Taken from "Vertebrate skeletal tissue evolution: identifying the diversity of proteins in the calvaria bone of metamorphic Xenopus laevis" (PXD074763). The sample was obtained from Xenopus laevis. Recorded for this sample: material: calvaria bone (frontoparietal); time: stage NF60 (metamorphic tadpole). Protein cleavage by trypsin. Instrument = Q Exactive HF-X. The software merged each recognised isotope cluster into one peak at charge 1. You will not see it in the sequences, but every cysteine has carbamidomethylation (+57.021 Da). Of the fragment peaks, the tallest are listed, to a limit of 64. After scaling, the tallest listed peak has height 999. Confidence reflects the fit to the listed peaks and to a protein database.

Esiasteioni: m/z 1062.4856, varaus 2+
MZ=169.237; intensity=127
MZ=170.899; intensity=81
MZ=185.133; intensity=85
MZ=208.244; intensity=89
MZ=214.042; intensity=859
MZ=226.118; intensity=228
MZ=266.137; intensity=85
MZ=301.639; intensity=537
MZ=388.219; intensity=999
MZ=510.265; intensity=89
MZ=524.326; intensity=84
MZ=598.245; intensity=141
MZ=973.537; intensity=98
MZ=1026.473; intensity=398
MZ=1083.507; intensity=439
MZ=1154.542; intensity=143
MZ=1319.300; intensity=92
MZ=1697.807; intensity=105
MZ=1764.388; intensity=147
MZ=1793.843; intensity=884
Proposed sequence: GESGPP(+15.99)GPAGFAGPP(+15.99)GADGQP(+15.99)GAK (35%)
Annotation: y4 at 388.219, y12 at 1083.507, y13 +A at 1154.542, y20 at 1793.843, b7 at 598.245, internal GPA at 226.118